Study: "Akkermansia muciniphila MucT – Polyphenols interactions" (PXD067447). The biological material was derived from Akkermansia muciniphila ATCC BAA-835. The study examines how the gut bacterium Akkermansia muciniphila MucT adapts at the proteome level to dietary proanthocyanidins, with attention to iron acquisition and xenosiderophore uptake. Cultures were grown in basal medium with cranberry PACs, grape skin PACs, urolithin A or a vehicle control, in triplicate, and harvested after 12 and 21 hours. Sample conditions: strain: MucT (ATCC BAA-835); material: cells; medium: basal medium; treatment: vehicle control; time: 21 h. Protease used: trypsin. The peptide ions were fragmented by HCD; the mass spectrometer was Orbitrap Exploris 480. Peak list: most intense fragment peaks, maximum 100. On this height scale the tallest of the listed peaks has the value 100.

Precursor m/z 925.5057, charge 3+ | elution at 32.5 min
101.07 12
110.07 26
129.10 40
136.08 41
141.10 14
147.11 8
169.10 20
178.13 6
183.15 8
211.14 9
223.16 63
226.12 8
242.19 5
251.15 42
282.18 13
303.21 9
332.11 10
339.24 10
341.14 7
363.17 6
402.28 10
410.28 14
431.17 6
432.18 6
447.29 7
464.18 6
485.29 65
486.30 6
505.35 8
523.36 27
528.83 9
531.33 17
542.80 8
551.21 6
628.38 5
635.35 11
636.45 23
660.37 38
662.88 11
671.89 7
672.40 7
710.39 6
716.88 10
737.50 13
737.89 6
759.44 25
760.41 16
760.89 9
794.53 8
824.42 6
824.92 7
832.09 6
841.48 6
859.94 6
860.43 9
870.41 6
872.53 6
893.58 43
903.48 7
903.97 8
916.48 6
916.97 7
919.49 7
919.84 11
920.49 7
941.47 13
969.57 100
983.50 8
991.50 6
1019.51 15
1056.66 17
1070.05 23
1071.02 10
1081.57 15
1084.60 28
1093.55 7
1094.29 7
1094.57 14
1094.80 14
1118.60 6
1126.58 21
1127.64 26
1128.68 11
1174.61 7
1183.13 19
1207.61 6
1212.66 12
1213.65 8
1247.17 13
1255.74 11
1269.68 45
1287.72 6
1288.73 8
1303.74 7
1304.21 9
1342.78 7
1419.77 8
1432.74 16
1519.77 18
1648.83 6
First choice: APIKLITGVYAQSYGQDPLVEEVRK
P(correct): 99%
Alternatives: none found
Molecular formula: C126H204N32O38
Intensity explained: 67%
Cleavages seen: 21 of 24
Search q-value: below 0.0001
Source protein: methylmalonyl-CoA mutase (Amuc_1983, B2UNS8)
Protein positions: 547-571
Residues the ladder does not order: A1-P2, G8-V9, P18-L19
Identified fragments:
- 101.07: imm(Q)
- 129.10: y1-18
- 136.08: imm(Y)
- 141.10: a2
- 147.11: y1
- 169.10: b2
- 183.15: internal-PI-28
- 211.14: internal-PI
- 242.19: internal-IK
- 282.18: b3
- 303.21: y2
- 339.24: internal-PIK
- 341.14: internal-QDP
- 363.17: internal-YAQ
- 402.28: y3
- 410.28: b4
- 447.29: b9(2+)
- 464.18: internal-YGQD
- 485.29: y8(2+)
- 505.35: b5-18
- 523.36: b5
- 528.83: b10(2+)
- 531.33: y4
- 542.80: y9(2+)
- 628.38: b12(2+)
- 635.35: y11(2+)
- 636.45: b6
- 660.37: y5
- 662.88: b13-18(2+)
- 671.89: b13(2+)
- 672.40: b13(2+)+i
- 716.88: y12(2+)
- 759.44: y6
- 824.42: y14(2+)
- 824.92: y14(2+)+i
- 859.94: y15(2+)
- 893.58: b9
- 903.48: b17(2+)
- 903.97: b17(2+)+i
- 919.84: parent-17(3+)
- 941.47: y16(2+)
- 969.57: y8
- 1019.51: y18(2+)
- 1056.66: b10
- 1070.05: y19(2+)
- 1084.60: y9
- 1126.58: y20(2+)
- 1174.61: y21-17(2+)
- 1183.13: y21(2+)
- 1212.66: y10
- 1247.17: y22(2+)
- 1255.74: b12
- 1269.68: y11
- 1342.78: b13
- 1432.74: y12
- 1519.77: y13